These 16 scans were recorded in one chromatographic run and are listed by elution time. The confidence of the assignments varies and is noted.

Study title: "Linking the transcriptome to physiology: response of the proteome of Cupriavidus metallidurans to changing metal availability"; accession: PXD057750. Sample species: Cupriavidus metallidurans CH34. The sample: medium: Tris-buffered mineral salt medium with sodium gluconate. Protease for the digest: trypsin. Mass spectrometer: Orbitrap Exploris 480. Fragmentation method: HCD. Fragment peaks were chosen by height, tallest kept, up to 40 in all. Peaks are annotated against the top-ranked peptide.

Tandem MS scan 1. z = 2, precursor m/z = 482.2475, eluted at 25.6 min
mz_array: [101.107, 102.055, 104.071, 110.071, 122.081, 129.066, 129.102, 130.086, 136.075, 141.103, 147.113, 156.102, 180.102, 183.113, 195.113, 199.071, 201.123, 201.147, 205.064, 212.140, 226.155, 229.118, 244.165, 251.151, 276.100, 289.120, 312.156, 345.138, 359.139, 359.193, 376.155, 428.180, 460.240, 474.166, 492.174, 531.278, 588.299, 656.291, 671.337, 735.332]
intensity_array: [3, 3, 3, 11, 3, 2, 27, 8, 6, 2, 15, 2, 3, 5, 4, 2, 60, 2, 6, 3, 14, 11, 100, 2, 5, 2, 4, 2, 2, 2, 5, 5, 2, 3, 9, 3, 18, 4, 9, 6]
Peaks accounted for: no ion series assigned
Proposed sequence: no peptide assigned
Several fragments fit a peptide of similar m/z: DLM[+15.9949]GATDPK [z=2] - y1 (147.113), b2 (229.118), y2 (244.165), y3 (359.193), b3 (376.155), y4 (460.240), y5 (531.278), y6 (588.299), y7 (735.332)

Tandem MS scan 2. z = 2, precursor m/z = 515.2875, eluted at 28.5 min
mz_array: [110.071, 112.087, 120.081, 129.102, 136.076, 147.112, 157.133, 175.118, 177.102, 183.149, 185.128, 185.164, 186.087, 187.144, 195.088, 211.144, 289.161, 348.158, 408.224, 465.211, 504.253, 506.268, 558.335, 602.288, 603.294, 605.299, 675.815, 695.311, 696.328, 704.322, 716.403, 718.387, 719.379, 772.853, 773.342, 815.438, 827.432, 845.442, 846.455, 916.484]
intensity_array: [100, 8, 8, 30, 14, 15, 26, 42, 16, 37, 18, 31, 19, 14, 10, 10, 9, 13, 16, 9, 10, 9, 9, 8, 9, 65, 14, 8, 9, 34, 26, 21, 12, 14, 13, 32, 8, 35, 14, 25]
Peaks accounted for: y1 +R (175.118), y5 (558.335), y7 +GT (716.403), y8 +E (845.442), y9 +A (916.484), b2 +IA (185.128), y8-H2O (827.432), a2 (157.133), imm R-NH3 (112.087)
Proposed sequence: IAEGTAAIQR
How sure: 0.90
Probable co-eluting peptide: LTPITSQNR [z=2] - y2 (289.161), y4 (504.253), y5 (605.299), y6 (718.387), y7 (815.438)

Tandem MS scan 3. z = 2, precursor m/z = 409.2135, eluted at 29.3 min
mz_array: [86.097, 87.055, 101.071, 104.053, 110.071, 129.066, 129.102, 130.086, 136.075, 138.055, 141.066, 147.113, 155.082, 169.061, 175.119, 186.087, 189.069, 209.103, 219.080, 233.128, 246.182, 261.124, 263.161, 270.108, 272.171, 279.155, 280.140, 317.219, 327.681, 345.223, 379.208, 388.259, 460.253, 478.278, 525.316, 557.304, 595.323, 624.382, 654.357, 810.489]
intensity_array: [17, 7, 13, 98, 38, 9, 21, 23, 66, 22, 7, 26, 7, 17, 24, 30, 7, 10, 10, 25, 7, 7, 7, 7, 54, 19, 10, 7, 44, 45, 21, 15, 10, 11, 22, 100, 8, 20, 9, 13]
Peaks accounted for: y1 +R (175.119), y3 +GI (345.223), y4 +D (460.253), y5 +P (557.304), y5++ (279.155), y6 +P (654.357), y6++ (327.681), b2 +YP (261.124), a2 (233.128), internal PDG (270.108), imm L/I (86.097), imm Y (136.075)
Proposed sequence: YPPDGIR
How sure: 0.90

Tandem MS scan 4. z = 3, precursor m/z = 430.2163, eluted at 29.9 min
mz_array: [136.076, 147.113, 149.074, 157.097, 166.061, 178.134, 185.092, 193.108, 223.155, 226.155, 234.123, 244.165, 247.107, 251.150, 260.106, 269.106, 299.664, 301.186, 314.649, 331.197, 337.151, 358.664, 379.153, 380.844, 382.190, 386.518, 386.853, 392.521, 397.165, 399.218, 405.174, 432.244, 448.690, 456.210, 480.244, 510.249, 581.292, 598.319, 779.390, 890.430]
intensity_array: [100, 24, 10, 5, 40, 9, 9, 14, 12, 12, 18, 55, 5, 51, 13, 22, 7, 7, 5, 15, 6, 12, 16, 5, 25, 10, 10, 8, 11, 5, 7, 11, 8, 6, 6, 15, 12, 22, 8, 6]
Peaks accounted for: no ion series assigned
Proposed sequence: not identified

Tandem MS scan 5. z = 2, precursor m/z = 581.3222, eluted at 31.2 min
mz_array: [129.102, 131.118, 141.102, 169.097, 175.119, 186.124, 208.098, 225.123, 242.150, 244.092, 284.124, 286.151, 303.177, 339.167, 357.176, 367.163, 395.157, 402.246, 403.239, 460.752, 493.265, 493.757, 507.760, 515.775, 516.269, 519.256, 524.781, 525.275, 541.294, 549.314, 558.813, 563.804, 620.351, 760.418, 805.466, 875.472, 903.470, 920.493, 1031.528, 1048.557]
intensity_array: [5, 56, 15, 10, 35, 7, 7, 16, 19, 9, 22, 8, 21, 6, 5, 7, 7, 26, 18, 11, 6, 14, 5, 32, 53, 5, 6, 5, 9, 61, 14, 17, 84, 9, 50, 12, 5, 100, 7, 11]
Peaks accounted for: y1 +R (175.119), y9 (920.493), y9++ (460.752), b2 +QL (242.150), y9-NH3 (903.470), b2-NH3 (225.123), b4-NH3 (339.167)
Proposed sequence: QLGGTAQALFR
How sure: 0.25

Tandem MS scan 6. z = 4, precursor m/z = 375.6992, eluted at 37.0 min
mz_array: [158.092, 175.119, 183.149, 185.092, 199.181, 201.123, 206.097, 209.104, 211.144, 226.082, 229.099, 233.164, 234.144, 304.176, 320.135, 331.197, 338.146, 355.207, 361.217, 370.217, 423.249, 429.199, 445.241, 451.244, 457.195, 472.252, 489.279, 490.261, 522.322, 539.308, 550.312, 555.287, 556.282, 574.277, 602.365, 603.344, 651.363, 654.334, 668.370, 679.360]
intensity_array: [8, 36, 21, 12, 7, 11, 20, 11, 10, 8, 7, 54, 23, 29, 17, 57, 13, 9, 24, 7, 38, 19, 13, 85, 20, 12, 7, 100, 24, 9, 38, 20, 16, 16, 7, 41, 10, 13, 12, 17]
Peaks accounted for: y3 +HAK (355.207), y5 +AE (555.287), y6 +L (668.370), b3 +EAH (338.146), y2-NH3 (201.123), b3-H2O (320.135), b4-H2O (457.195), b4-H2O++ (229.099)
Proposed sequence: EAHHFPLLAEHAK
How sure: 0.75

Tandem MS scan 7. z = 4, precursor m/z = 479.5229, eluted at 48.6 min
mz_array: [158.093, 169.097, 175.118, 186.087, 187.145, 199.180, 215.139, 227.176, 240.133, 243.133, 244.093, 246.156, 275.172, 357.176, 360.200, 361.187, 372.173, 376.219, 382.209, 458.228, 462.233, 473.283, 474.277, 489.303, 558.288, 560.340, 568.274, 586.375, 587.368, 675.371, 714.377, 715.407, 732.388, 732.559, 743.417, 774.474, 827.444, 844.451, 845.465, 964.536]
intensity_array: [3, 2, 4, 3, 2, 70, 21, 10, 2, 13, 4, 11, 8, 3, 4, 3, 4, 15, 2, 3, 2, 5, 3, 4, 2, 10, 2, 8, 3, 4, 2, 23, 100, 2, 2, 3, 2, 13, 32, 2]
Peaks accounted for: no ion series assigned
Proposed sequence: unidentified
Several fragments fit a peptide of similar m/z: IIGDAITGAK [z=2] - b2 (227.176), y3 (275.172), y4 (376.219), y5 (489.303), y6 (560.340), y7 (675.371), y8 (732.388)

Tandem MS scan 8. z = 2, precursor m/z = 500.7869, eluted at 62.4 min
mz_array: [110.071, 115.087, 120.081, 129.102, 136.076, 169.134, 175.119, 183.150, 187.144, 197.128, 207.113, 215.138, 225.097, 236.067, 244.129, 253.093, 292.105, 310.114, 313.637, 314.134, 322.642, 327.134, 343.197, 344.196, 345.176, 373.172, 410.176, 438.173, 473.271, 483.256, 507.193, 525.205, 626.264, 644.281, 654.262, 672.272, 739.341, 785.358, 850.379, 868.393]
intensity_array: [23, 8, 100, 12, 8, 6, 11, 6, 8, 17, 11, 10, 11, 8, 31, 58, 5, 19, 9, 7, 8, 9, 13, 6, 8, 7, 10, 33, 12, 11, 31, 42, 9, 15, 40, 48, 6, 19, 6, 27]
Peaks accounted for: no ion series assigned
Proposed sequence: unassigned

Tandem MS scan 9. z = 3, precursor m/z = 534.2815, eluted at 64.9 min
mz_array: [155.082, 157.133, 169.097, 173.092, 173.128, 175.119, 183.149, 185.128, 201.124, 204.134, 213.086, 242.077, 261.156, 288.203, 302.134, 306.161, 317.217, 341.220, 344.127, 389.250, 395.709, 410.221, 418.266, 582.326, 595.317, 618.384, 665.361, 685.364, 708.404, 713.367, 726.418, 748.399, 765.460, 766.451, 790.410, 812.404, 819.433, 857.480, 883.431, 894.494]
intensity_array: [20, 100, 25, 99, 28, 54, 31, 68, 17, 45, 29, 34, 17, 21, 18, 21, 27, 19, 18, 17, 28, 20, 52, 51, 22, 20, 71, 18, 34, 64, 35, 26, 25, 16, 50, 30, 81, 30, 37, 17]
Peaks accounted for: no ion series assigned
Proposed sequence: no peptide assigned

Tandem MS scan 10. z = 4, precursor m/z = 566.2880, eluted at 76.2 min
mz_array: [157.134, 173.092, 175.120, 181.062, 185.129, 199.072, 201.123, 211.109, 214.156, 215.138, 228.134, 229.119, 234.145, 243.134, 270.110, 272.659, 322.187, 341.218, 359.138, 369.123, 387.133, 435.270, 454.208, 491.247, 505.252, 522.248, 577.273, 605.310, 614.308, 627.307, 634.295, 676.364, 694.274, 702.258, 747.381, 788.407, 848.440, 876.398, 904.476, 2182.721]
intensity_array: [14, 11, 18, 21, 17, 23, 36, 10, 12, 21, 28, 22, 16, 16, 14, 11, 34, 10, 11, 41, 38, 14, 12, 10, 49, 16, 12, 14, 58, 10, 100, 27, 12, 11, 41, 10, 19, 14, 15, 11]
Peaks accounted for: no ion series assigned
Proposed sequence: unassigned

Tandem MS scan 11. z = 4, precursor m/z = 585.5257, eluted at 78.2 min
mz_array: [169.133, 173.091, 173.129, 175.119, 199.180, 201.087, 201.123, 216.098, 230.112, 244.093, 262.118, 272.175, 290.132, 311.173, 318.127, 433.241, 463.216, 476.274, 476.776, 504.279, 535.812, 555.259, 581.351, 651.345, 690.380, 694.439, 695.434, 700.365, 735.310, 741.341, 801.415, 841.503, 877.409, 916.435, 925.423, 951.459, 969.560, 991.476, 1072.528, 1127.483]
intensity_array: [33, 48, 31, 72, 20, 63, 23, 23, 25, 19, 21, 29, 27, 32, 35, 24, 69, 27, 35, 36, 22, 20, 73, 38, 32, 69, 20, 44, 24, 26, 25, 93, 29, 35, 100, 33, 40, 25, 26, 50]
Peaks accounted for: no ion series assigned
Proposed sequence: not identified

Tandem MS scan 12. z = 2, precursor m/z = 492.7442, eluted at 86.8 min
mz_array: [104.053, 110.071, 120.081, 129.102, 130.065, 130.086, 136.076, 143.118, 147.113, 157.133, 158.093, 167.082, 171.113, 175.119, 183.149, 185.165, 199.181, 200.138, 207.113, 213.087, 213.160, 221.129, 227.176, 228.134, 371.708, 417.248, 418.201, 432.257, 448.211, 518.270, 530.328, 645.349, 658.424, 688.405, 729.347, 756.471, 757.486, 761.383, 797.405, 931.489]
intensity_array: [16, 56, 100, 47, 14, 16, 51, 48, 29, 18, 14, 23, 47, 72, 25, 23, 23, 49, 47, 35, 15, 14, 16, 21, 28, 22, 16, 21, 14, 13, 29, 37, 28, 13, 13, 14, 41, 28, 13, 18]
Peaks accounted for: y1 +R (175.119), y3 +IE (417.248), y4 +I (530.328), y5 +D (645.349), y6++ +P (371.708), y1-NH3 (158.093), imm M (104.053)
Proposed sequence: [-17.0265]-QMPDIIER
How sure: 0.90

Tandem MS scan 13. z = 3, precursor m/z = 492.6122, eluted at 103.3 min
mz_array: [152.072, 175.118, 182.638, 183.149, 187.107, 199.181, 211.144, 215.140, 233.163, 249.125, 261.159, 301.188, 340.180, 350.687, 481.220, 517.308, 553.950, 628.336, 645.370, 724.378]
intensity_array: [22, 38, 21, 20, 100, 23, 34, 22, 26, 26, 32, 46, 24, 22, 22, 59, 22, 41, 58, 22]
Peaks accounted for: y1 +R (175.118), y4 +LTQ (517.308), y5 +Q (645.370), b2 +FL (261.159), y5-NH3 (628.336), a2 (233.163)
Proposed sequence: FLLEQSLQLTQR
How sure: 0.90

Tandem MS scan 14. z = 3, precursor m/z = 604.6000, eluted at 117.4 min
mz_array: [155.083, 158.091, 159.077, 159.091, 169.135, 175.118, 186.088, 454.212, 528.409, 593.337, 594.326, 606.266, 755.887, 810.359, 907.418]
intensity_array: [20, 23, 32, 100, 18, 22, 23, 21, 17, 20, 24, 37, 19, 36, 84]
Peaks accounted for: y1 +R (175.118), y5 (606.266), y7 +GF (810.359), y8 +P (907.418), y8++ (454.212), y1-NH3 (158.091), a2 (159.077), internal PG (155.083), imm W (159.091)
Proposed sequence: DADGNFVWPGFGENMR
How sure: 0.85

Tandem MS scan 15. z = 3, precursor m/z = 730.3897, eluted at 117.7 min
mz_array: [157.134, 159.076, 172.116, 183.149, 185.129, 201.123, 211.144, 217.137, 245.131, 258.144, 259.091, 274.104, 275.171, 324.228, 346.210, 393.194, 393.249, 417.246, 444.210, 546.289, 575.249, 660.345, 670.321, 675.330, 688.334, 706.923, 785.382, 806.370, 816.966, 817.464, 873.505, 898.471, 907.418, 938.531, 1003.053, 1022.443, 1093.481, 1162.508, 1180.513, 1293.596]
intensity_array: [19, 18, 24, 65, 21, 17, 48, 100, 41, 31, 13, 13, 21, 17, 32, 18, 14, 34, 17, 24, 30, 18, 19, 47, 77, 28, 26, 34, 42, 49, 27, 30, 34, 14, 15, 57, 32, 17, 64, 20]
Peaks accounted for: no ion series assigned
Proposed sequence: not identified
Several fragments fit a peptide of similar m/z: MLADSGLPIISADTMEEAAQK [z=3] - b2 (245.131), y2 (275.171), y3 (346.210), y4 (417.246), y5 (546.289), b6 (575.249), y6 (675.330), b7 (688.334), b8 (785.382), y7 (806.370), b9 (898.471), y8 (907.418), y9 (1022.443), y10 (1093.481), y11 (1180.513), y12 (1293.596)

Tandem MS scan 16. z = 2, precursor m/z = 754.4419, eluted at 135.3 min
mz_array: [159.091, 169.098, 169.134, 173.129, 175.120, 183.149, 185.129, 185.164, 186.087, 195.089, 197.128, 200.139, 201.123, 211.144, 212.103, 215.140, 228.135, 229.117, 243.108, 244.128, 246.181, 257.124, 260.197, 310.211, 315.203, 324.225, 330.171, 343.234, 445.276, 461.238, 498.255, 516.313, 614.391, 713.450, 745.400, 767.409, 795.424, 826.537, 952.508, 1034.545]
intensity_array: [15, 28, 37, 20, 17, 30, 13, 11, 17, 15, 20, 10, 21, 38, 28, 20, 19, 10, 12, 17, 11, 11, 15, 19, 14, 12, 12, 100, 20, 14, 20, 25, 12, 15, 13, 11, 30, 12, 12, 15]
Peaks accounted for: y2 +VK (246.181), y3 +P (343.234), y6 +GTI (614.391), y7 +V (713.450), y8 +I (826.537), b7 (795.424), b10-H2O (1034.545), internal IPV (310.211)
Proposed sequence: [-17.0265]-QDVLDKIVGTIPVK
How sure: 0.60